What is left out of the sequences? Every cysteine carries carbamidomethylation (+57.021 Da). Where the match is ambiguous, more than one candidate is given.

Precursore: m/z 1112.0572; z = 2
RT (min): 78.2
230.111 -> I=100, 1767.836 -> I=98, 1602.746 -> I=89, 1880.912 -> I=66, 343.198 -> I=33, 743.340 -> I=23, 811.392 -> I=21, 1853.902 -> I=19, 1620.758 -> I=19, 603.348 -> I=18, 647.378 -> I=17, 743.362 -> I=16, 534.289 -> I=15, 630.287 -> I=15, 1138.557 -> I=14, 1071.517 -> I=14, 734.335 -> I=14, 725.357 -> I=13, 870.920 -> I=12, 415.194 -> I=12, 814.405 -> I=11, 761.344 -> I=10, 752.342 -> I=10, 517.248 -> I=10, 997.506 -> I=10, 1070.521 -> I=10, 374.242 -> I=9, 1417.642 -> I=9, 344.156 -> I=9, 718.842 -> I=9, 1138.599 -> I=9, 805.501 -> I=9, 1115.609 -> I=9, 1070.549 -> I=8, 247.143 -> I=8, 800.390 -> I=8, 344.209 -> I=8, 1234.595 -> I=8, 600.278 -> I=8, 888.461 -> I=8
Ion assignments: y2 (230.111); internal VF (247.143); y3 (343.198); b5 (344.156); internal FLL (374.242); b6 (415.194); y5 (603.348); b9 (630.287); b10-H2O (725.357); b10 (743.362); b11 (800.390); b14 (1070.521); b17-NH3 (1417.642); b19-H2O (1602.746); b19 (1620.758); b20 (1767.836); b21 (1880.912)
Ranking:
* GAGASATGGIGGNVYNSSVFLLPN | 90%
PTMs: none
Chemical formula: C97H151N27O33
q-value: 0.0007
Specificity: one end was not made by the enzyme

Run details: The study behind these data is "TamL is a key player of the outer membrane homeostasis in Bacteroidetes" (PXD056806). This one is from Flavobacterium johnsoniae. Sample details: medium: CYE medium. Enzyme used for proteolysis: trypsin. What were the spectra measured on? timsTOF Pro.